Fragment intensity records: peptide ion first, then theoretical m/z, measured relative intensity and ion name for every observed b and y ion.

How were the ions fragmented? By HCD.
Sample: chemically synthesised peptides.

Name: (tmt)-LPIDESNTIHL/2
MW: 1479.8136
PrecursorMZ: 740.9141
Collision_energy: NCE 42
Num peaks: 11
132.102 1 y1
269.161 100 y2
343.254 96 b1
382.245 3 y3
440.307 10 b2
553.391 26 b3
668.418 53 b4
797.461 22 b5
884.493 14 b6
998.536 18 b7
1099.583 10 b8

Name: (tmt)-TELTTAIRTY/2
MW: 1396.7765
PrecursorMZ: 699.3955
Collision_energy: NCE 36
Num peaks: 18
182.081 12 y1
283.129 18 y2
331.218 23 b1
439.230 10 y3
460.260 56 b2
552.314 4 y4
558.335 67 b8²⁺
573.345 30 b3
608.859 16 b9²⁺
623.351 11 y5
674.392 37 b4
724.399 17 y6
775.440 62 b5
825.446 31 y7
846.477 100 b6
938.531 54 y8
959.561 35 b7
1067.573 46 y9

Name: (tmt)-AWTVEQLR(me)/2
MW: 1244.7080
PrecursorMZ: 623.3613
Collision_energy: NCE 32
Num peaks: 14
189.135 100 y1
301.207 79 b1
302.219 62 y2
430.277 28 y3
487.287 19 b2
559.320 9 y4
588.334 26 b3
658.388 8 y5
687.403 24 b4
759.436 17 y6
816.445 29 b5
944.504 25 b6
945.515 81 y7
1057.588 5 b7

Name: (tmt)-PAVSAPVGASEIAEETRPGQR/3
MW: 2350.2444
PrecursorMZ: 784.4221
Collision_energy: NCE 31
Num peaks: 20
175.119 49 y1
303.178 3 y2
307.180 4 y5²⁺
357.704 39 y6²⁺
360.199 3 y3
398.260 46 b2
422.225 19 y7²⁺
457.252 62 y4
486.746 3 y8²⁺
497.328 36 b3
522.265 8 y9²⁺
578.807 24 y10²⁺
584.361 42 b4
643.328 4 y11²⁺
655.398 100 b5
686.844 4 y12²⁺
714.401 14 y6
722.363 5 y13²⁺
750.874 11 y14²⁺
752.450 16 b6

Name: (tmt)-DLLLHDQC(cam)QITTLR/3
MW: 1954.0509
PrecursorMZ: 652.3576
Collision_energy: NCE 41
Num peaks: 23
175.119 21 y1
288.203 4 y2
345.197 24 b1
389.251 6 y3
411.258 8 b5²⁺
458.281 56 b2
468.771 24 b6²⁺
490.298 15 y4
532.801 9 b7²⁺
571.365 100 b3
603.382 12 y5
612.816 6 b8²⁺
636.312 3 y10²⁺
676.845 6 b9²⁺
684.449 68 b4
731.441 12 y6
821.508 2 b5
891.472 19 y7
936.535 3 b6
1019.530 18 y8
1134.557 21 y9
1271.616 4 y10
1384.700 2 y11

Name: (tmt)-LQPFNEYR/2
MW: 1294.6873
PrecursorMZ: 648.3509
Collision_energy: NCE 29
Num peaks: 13
175.119 24 y1
338.182 100 y2
343.254 38 b1
471.313 61 b2
568.366 1 b3
581.268 2 y4
715.434 11 b4
728.336 1 y5
825.389 43 y6
829.477 13 b5
953.448 30 y7
958.520 76 b6
1121.583 14 b7

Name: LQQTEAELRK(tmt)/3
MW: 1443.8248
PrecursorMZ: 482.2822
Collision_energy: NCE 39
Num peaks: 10
242.150 18 b2
266.692 2 y2²⁺
323.234 23 y3²⁺
376.276 22 y1
387.755 5 y4²⁺
423.274 39 y5²⁺
487.795 20 y6²⁺
538.319 54 y7²⁺
602.348 100 y8²⁺
666.378 17 y9²⁺

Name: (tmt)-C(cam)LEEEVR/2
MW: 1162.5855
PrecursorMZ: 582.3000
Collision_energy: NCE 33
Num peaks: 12
175.119 34 y1
274.187 100 y2
390.201 10 b1
403.230 10 y3
503.285 6 b2
532.273 9 y4
632.328 13 b3
661.315 2 y5
761.370 13 b4
774.399 4 y6
890.413 35 b5
989.481 6 b6

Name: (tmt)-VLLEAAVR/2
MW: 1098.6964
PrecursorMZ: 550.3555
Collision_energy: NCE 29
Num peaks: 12
175.119 96 y1
274.187 41 y2
329.239 63 b1
416.262 78 y4
442.323 33 b2
555.407 35 b3
658.388 14 y6
684.449 86 b4
755.486 50 b5
771.472 68 y7
826.524 100 b6
925.592 55 b7

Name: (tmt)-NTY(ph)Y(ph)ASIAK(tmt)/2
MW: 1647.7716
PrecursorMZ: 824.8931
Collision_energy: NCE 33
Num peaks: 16
344.213 54 b1
376.276 100 y1
445.261 19 b2
447.313 93 y2
560.397 20 y3
647.429 19 y4
688.290 9 b3
718.466 19 y5
931.320 11 b4
961.496 12 y6
1002.357 10 b5
1089.389 8 b6
1202.473 11 b7
1204.525 7 y7
1273.510 20 b8
1305.573 12 y8

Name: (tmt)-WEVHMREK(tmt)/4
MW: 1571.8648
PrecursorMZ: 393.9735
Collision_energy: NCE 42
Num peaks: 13
310.511 27 y5³⁺
331.213 13 y3²⁺
356.859 2 b6³⁺
376.276 31 y1
391.213 4 b4²⁺
396.734 81 y4²⁺
416.250 95 b1
465.263 54 y5²⁺
505.318 25 y2
514.797 8 y6²⁺
545.292 100 b2
579.319 6 y7²⁺
661.419 1 y3

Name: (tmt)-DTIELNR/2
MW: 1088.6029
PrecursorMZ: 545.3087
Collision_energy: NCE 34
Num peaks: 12
175.119 56 y1
289.162 4 y2
345.197 29 b1
402.246 47 y3
446.245 20 b2
531.289 6 y4
559.329 35 b3
644.373 11 y5
688.371 100 b4
745.420 43 y6
801.456 35 b5
915.498 32 b6

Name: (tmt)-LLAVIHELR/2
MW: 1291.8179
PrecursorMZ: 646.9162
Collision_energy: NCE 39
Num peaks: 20
175.119 62 y1
288.203 100 y2
343.254 66 b1
417.246 6 y3
438.797 39 b6²⁺
456.338 35 b2
475.793 2 y8²⁺
503.318 53 b7²⁺
527.375 53 b3
554.305 13 y4
559.860 12 b8²⁺
626.444 78 b4
667.389 15 y5
739.528 68 b5
766.457 14 y6
837.494 30 y7
876.587 13 b6
950.578 44 y8
1005.629 19 b7
1118.714 9 b8